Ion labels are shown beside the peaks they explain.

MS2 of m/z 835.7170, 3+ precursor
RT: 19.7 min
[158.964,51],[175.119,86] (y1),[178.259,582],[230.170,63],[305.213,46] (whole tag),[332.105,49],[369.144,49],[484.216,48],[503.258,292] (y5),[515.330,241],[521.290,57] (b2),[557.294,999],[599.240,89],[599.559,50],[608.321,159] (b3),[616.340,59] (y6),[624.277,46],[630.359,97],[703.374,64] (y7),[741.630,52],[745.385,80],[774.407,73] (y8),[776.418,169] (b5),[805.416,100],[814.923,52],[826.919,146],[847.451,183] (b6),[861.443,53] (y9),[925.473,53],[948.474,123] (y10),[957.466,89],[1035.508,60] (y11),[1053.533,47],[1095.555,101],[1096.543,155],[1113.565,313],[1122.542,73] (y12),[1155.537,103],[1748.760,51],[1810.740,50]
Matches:
1. [TMTpro]-SQ[Deamidated]SPAASDC[Carbamidomethyl]SSSSSSASLPSSGR (0.98)
Elemental formula: C91[13C]7H162N28[15N]2O44S | Calculated monoisotopic mass: 2504.1257 Da | Precursor mass error: +1.4 ppm | Share of listed intensity explained: 29% | Backbone bonds with an ion: 13 of 22 | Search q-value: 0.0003 | Species: Mus musculus | Neutral mass: 2504.129 Da | Order taken from the database: S1-Q2, P4-A5, S7-S11, P19-G22

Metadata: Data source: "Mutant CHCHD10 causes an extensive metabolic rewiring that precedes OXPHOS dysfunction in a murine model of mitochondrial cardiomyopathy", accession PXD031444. Source organism: Mus musculus. Protein cleavage by trypsin. Data were collected with HCD fragmentation on Orbitrap Fusion Lumos.